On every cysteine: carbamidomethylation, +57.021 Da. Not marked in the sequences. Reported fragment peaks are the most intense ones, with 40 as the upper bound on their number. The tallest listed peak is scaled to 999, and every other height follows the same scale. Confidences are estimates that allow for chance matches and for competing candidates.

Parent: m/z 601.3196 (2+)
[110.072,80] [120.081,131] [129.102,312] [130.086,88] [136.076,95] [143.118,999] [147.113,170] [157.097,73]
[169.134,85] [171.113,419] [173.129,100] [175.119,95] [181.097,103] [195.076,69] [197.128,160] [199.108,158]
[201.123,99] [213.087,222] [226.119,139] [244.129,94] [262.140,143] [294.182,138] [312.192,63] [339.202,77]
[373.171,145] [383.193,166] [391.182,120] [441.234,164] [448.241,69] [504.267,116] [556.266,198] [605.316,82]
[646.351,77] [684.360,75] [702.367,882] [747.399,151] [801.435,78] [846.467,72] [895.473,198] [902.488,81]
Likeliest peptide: GIETVPTIEDK - 99%
Mods: none
Elemental formula: C52H88N12O20
Precursor mass error: +0.7 ppm
Share of listed intensity explained: 74%
Cleavages seen: 9 of 10
Order not fixed by the main ion series: G1-I2
Labelled peaks: 129.102 [y1-H2O], 130.086 [y1-NH3], 143.118 [a2], 147.113 [y1], 169.134 [int. VP-CO], 171.113 [b2], 173.129 [int. TV-CO], 181.097 [int. PT-H2O], 197.128 [int. VP], 199.108 [int. PT], 201.123 [int. TV], 244.129 [y2-H2O], 262.140 [y2], 294.182 [int. PTI-H2O], 312.192 [int. PTI], 373.171 [y3-H2O], 383.193 [b4-H2O], 391.182 [y3], 441.234 [int. PTIE], 504.267 [y4], 605.316 [y5], 684.360 [y6-H2O], 702.367 [y6], 801.435 [y7], 902.488 [y8]

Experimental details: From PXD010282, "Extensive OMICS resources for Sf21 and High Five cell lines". Species listed for the study: Spodoptera frugiperda and Trichoplusia ni. Protein digestion was performed with trypsin. The peak lists were processed by MaxQuant, which moves fragments of known charge to their 1+ m/z.